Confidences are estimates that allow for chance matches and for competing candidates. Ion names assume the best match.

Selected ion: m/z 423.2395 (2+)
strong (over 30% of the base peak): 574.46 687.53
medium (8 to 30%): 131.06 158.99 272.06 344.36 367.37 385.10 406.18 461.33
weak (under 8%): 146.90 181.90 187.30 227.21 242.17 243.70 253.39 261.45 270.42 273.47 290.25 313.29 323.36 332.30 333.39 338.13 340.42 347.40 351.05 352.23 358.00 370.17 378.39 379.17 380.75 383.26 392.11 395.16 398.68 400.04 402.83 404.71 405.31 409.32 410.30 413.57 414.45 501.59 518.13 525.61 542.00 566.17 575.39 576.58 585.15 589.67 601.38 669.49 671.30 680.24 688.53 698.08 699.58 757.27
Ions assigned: y4 at 332.30, y5 at 461.33, y6 at 574.46, y7 at 687.53, y7^2+ at 344.36, b2 at 158.99, b3 at 272.06, b4 at 385.10, y7-H2O at 669.49, b4-H2O at 367.37, a2 at 131.06, y6 isotope at 575.39, y7 isotope at 688.53
Shortlist:
1. SAILEAGGK (prob. 0.99)
Mods: none
Calculated monoisotopic mass: 844.4654 Da
Mass error: -1.2 ppm
Share of listed intensity explained: 66%
Bonds covered: 4 of 8
Taxon: Verticillium longisporum
Neutral mass: 844.464 Da
Order taken from the database: S1-A2, A6-K9

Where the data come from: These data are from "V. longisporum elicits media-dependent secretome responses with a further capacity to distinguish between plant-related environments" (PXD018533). Source species: Verticillium longisporum. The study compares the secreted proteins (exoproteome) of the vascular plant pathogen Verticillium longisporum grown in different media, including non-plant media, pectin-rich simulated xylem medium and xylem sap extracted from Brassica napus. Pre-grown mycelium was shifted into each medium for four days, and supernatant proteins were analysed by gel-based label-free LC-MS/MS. Sample conditions: strain: Vl43; material: culture supernatant (exoproteome); medium: simulated xylem medium; time: 4 days in test medium after 4 days pre-culture. Digestion of the proteins employed trypsin. Fragmentation: CID; instrument: LTQ Orbitrap Velos. Fragment masses are of low resolution, good to about 0.5 m/z.